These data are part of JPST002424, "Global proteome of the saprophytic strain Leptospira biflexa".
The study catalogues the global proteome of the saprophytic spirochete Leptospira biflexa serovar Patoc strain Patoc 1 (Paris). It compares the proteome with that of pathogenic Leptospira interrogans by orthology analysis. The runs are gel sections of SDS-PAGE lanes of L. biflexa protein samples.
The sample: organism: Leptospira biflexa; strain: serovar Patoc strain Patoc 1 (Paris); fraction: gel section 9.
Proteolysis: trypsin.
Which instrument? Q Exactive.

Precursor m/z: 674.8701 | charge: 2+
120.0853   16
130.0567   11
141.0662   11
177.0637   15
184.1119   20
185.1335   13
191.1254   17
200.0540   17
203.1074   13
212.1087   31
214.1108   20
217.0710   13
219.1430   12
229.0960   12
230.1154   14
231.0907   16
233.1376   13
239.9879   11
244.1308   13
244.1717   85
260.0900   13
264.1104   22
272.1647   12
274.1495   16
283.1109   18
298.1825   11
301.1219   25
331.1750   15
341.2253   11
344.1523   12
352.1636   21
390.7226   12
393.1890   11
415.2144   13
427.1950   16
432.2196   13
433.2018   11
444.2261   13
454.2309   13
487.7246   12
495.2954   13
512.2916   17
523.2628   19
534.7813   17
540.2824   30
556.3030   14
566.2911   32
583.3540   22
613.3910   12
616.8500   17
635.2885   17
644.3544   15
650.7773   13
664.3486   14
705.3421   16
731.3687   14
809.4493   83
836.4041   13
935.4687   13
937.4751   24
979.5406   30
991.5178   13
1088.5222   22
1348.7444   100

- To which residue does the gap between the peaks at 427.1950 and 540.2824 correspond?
  The gap amounts to 113.0874; the matching residue is leucine or isoleucine (L/I) at residue mass 113.0841.

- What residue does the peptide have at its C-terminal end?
  K (lysine).

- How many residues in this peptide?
  13 residues long.

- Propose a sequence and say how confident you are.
  NPSAGIPEPEIPK
Confidence in the match: 99%

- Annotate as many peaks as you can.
  184.1119 → a2
212.1087 → b2
244.1717 → y2
352.1636 → b4-H2O
427.1950 → b5
512.2916 → a6
523.2628 → b6-NH3
540.2824 → b6
566.2911 → internal-PEPEI
583.3540 → y5
809.4493 → y7
979.5406 → y9
1088.5222 → b11-NH3

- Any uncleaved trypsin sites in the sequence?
  Zero.

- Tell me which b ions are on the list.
  b2, b5 and b6.

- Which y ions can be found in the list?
  y2, y5, y7 and y9.

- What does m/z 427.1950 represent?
  m/z 427.1950 is due to b5, that is, the first 5 residues (NPSAG), charge 1+.